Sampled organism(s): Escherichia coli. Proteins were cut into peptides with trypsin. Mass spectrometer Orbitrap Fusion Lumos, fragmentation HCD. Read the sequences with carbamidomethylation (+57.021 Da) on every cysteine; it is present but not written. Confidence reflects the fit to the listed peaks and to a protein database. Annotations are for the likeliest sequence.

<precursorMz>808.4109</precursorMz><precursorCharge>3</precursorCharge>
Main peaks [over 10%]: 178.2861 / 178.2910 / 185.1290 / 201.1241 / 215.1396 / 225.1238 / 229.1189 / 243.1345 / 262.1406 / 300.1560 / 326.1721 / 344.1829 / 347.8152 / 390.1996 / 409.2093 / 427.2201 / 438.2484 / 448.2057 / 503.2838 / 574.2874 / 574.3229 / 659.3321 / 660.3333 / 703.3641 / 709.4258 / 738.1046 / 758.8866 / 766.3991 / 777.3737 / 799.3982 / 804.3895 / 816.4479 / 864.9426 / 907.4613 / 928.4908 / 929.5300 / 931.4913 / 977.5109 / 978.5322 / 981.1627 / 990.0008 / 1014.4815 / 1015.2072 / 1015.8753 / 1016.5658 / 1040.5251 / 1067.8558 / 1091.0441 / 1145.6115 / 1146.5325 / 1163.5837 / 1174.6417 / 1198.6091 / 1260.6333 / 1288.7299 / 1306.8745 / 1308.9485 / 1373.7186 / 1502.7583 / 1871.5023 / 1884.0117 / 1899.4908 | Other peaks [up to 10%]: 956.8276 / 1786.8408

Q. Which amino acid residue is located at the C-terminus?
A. Lysine (K)

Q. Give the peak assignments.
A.
816.45: y7
703.36: y6
427.22: b4-H2O
225.12: b2-H2O
503.28: y4
1016.57: y9
1260.63: y11
390.20: y3
990.00: y17++
1040.53: y18++
1091.04: y19++
1373.72: y12
574.29: b5-H2O
574.32: y5
1163.58: b10
326.17: b3-H2O
229.12: LD internal
929.53: y8
344.18: b3
243.13: b2
1502.76: y13
215.14: a2
907.46: y16-H2O++
201.12: VT internal
1145.61: y10
185.13: AL internal
262.14: y2

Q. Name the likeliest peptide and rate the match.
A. (ac)-TVTTFSELELDESLLEALQDK
Reliability: very high, 99%

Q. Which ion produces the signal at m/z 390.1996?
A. The peak at m/z 390.1996 comes from y3, that is, the last 3 residues (QDK), charge 1+.

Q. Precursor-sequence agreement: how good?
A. Theoretical m/z 808.4074; mass error +4.4 ppm.

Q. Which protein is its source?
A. ATP-dependent RNA helicase SrmB (srmB, P21507), residues 2 to 22.

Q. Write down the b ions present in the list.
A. b2, b3 and b10.